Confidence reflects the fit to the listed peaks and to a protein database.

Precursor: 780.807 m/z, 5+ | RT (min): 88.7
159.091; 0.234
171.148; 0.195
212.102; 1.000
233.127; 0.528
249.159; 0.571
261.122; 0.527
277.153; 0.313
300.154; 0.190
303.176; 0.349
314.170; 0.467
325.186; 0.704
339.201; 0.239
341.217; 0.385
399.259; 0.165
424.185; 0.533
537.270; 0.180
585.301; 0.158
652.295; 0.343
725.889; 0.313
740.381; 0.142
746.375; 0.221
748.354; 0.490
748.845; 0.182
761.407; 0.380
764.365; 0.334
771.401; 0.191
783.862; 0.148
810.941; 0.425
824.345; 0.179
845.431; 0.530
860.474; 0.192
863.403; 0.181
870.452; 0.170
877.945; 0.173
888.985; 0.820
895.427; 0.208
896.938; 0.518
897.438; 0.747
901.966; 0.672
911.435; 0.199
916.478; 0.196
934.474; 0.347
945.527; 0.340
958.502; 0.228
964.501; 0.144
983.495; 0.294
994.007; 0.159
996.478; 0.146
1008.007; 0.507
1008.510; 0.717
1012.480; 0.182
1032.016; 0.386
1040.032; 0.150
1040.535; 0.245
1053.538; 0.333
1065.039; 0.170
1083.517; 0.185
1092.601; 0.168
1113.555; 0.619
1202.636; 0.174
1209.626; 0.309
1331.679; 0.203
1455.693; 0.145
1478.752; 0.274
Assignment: VVDIPQM(+15.99)GTHSTADTVGLTALGVVAAAVGVHAVASAVDQR
ID confidence: 0.90
Lower-ranked matches: none close
Elemental formula: C167H279N49O56S; Theoretical neutral mass: 3899.0211 Da; Matched intensity: 27%; Bonds covered: 13 of 39; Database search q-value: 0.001; Residues whose order the peaks leave open: V1-D3, I4-G17, L18-A20, A26-V28, G29-V30, A32-V33, A34-D38, Q39-R40
Ions assigned:
171.148 a2
303.176 y2
314.170 b3
339.201 internal-IPQ
341.217 internal-ALGV
399.259 internal-LTAL
725.889 y15(2+)
746.375 y7
761.407 y16(2+)
810.941 y17(2+)
860.474 y18(2+)
863.403 b17(2+)
888.985 y19(2+)
911.435 b18-NH3(2+)
916.478 y9
945.527 y20(2+)
1053.538 y10
1209.626 y12

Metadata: The sample was digested using trypsin. Fragment spectra were generated by HCD and measured on Orbitrap Fusion Lumos.